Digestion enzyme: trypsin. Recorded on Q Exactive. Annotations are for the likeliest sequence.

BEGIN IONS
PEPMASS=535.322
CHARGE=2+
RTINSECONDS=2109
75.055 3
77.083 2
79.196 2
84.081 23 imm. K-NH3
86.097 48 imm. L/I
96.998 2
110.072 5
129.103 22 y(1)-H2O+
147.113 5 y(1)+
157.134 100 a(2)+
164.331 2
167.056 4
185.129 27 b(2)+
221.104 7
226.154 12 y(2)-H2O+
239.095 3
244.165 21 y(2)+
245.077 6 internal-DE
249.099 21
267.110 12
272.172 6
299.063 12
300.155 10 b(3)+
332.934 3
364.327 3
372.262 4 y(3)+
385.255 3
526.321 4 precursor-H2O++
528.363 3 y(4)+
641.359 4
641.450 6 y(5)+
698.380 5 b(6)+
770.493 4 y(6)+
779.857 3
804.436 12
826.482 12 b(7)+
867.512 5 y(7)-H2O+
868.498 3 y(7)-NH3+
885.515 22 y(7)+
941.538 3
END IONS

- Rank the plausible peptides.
  ALDELRKPK (confident)

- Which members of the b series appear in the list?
  b2, b3, b6 and b7.

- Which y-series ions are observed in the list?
  y1, y2, y3, y4, y5, y6 and y7.